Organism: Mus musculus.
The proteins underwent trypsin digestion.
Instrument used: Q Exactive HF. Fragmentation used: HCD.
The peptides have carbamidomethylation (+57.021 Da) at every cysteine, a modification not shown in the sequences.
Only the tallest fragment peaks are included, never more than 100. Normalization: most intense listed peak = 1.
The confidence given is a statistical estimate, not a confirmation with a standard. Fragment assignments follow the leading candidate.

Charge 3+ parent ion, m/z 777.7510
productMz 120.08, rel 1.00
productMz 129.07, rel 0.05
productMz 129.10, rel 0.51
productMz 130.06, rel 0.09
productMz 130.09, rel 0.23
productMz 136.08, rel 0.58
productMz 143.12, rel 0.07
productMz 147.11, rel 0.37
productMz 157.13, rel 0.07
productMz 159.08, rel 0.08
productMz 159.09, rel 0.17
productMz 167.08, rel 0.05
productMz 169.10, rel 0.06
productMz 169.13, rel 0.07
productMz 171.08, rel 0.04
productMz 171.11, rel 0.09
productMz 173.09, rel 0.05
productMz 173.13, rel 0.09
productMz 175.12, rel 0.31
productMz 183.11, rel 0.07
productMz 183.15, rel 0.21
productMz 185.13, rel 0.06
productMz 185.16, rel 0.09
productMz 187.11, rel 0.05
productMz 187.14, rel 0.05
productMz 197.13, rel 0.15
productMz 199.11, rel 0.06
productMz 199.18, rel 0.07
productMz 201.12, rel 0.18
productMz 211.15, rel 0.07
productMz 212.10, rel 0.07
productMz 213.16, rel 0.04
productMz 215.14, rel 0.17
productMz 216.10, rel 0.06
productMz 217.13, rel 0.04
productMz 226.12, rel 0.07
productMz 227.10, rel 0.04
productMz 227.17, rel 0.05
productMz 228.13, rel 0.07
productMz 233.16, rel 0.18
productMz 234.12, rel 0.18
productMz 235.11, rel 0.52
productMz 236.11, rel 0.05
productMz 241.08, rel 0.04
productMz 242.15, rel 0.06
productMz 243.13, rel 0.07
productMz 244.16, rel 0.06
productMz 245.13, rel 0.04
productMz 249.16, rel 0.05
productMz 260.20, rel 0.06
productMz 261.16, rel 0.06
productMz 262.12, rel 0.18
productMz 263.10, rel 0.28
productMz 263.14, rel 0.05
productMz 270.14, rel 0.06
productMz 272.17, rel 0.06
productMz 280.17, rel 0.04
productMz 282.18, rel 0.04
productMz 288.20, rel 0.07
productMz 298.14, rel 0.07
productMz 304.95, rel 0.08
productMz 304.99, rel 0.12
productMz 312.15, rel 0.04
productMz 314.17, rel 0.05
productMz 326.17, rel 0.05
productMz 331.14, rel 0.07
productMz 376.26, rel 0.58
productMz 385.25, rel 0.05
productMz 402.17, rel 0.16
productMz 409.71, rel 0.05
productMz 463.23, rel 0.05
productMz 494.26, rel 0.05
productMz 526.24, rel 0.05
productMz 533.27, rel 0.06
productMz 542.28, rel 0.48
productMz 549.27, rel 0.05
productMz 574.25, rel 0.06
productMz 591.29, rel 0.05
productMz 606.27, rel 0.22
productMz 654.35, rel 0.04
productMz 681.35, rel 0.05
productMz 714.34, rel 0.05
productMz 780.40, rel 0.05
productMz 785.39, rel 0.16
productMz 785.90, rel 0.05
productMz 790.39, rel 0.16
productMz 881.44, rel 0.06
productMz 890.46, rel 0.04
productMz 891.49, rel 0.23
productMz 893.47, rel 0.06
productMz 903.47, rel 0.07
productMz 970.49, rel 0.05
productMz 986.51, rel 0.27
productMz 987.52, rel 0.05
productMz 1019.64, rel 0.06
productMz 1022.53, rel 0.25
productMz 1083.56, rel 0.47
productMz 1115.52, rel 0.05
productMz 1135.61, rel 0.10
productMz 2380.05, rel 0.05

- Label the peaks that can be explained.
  {"y1+ +R": 175.12, "y2+ +L": 288.20, "y5+ +YET": 681.35, "y6++ +H": 409.71, "y8+ +PA": 986.51, "y9+ +P": 1083.56, "y9++": 542.28, "b2+ +LE": 243.13, "b3+ +A": 314.17, "b8+": 891.49, "b9+ +M": 1022.53, "b10+ +L": 1135.61, "y9-H2O++": 533.27, "a2+": 215.14, "imm Y": 136.08}

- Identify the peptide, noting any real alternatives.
  1. LEAVHEVLMLLPPAHYETLR: near certain, 99%

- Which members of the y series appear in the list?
  y1, y2, y5, y6, y8 and y9.